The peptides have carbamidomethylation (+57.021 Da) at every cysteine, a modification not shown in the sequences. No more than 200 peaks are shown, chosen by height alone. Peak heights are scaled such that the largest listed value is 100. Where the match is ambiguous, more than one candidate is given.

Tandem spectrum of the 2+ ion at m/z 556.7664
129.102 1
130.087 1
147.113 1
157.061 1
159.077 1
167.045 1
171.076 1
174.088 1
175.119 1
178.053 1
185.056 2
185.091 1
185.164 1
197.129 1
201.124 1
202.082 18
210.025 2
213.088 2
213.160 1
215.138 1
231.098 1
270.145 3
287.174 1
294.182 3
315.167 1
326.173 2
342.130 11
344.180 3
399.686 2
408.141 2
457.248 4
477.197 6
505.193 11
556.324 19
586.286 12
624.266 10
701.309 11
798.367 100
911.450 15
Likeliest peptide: SNIPDEYFK
Probability: 0.99
Intensity explained: 80%
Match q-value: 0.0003
Cleavage: one end was not made by the enzyme
Residues the ladder does not order: S1-N2
Fragment assignments: 129.102 (y1-18), 130.087 (y1-17), 147.113 (y1), 174.088 (a2), 185.056 (b2-17), 185.091 (int(PD-28)), 202.082 (b2), 213.088 (int(PD)), 287.174 (a3), 294.182 (y2), 315.167 (b3), 326.173 (int(IPD)), 342.130 (int(PDE)), 399.686 (y6(2+)), 408.141 (int(DEY)), 457.248 (y3), 505.193 (int(PDEY)), 586.286 (y4), 701.309 (y5), 798.367 (y6), 911.450 (y7)

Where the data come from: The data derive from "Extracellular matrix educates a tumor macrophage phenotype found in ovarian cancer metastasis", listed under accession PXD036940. Sampled organism(s): Homo sapiens. The study asks whether the tumor extracellular matrix directly educates tumor-associated macrophage phenotypes in ovarian cancer omental metastasis. Patient metastatic tissues were decellularized, and their ECM composition was profiled by ECM-focused proteomics; these profiles were grouped into ECM composition groups and related to disease score and immune cell counts. Monocytes were then cultured on the decellularized tissues. Conditions of this sample: clinical group: ovarian cancer metastasis; extract: ECM enrichment, urea solubilization, trypsin digest. Enzyme used for proteolysis: trypsin. Mass spectrometer used: Q Exactive.